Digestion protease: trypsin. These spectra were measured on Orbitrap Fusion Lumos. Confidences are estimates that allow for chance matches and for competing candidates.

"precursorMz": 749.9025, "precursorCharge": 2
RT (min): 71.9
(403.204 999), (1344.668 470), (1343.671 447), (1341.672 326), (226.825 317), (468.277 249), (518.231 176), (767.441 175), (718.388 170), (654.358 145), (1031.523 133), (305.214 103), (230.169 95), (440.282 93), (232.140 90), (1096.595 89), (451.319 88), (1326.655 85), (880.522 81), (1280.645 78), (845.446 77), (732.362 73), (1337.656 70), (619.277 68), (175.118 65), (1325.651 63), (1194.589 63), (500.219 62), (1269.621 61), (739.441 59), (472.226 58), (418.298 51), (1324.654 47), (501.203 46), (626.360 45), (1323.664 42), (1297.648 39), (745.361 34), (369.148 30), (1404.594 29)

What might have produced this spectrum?
[+304.2071]-YWLITN[+0.9840]GNGR
Chance of being right: 99%

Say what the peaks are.
* 403.204 = y4
* 468.277 = b1
* 518.231 = y5
* 767.441 = b3
* 654.358 = b2
* 1031.523 = y9
* 305.214 = cleaved tag
* 440.282 = a1
* 232.140 = y2
* 1096.595 = b6
* 880.522 = b4
* 845.446 = y8
* 732.362 = y7
* 619.277 = y6
* 175.118 = y1
* 739.441 = a3
* 501.203 = y5-NH3
* 626.360 = a2

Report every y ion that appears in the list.
y1, y2, y4, y5, y6, y7, y8 and y9.

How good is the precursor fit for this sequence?
m/z calculated: 749.9023. Resulting error: +0.3 ppm.

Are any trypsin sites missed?
No missed sites.